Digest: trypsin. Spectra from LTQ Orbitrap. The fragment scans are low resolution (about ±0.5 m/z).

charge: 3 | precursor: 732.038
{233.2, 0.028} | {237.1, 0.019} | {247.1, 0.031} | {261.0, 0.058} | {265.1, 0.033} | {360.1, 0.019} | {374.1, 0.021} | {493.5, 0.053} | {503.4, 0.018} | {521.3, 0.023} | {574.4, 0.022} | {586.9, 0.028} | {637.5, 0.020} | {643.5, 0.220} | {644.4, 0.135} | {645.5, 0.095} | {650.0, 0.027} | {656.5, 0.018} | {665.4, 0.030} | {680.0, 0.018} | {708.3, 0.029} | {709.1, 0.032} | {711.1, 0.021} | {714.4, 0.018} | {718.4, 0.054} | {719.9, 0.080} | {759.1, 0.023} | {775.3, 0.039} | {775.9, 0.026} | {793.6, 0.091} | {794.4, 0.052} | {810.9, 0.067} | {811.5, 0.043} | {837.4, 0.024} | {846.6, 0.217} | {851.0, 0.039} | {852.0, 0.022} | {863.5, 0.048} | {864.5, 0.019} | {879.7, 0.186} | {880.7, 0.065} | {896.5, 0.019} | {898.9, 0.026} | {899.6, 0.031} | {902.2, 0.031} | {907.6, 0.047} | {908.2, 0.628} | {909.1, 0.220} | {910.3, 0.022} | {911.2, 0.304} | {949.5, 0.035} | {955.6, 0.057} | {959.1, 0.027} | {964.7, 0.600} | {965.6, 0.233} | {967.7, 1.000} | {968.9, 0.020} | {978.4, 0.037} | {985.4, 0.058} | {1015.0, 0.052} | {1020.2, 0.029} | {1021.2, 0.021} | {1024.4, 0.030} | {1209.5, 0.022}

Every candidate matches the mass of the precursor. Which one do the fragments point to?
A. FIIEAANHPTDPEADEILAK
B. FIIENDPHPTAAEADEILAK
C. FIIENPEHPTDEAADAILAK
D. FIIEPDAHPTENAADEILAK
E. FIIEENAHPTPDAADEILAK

Candidate A. Matching the b and y ions to the spectrum gives 19 for A, 11 for B, 8 for C, 11 for D and 11 for E.

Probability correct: 98%
Ion assignments:
233.2	a2
261.0	b2
374.1	b3
574.4	b5
650.0	y12 2+
775.3	y14 2+
810.9	y15 2+
846.6	y16 2+
911.2	y17 2+
967.7	y18 2+
985.4	y9
1209.5	b11